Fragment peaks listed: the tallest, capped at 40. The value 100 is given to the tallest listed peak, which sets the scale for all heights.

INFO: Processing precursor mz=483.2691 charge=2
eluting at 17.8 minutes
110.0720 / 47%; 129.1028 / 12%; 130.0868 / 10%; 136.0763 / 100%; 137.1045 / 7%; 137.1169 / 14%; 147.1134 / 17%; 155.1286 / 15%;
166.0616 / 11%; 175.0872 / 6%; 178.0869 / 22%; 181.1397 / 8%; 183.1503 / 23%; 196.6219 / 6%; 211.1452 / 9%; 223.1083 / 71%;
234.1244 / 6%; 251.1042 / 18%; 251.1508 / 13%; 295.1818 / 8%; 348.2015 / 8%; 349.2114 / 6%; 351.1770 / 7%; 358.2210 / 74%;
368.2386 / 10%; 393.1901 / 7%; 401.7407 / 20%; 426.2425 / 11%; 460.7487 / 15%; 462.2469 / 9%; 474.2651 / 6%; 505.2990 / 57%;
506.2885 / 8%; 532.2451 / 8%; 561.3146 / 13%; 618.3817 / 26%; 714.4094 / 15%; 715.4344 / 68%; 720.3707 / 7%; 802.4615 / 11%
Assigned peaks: {"immonium H": 110.0720, "immonium Y": 136.0763, "y(1)-H2O": 137.1169, "y(1)": 155.1286, "internal PL-CO": 183.1503, "internal PL": 211.1452, "a(2)": 223.1083, "b(2)": 251.1042, "internal LH": 251.1508, "internal PLH": 348.2015, "internal HNV": 351.1770, "y(6)^2": 358.2210, "y(3)": 368.2386, "y(7)^2": 401.7407, "internal PLHN": 462.2469, "precursor-H2O^2": 474.2651, "y(4)": 505.2990, "internal PLHNV": 561.3146, "y(5)": 618.3817, "y(6)": 715.4344, "y(7)": 802.4615}
ID: YSPLHNVK[+8.0142]
Reliability: 99%
Next best: -
Chemical formula: C38[13C]6H68N10[15N]2O12
Calculated monoisotopic mass: 964.5222 Da
Mass error: +1.5 ppm
Bond coverage: 6 of 7
Source protein: Prolyl endopeptidase (PREP, P48147)
Position in protein: 614-621
Taxon: Homo sapiens
Observed mass: 964.524 Da
Residues whose order the peaks leave open: N6-V7

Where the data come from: The sample derives from Homo sapiens. The peptides result from digestion with trypsin. For these measurements the instrument was Q Exactive and fragmentation was done by HCD.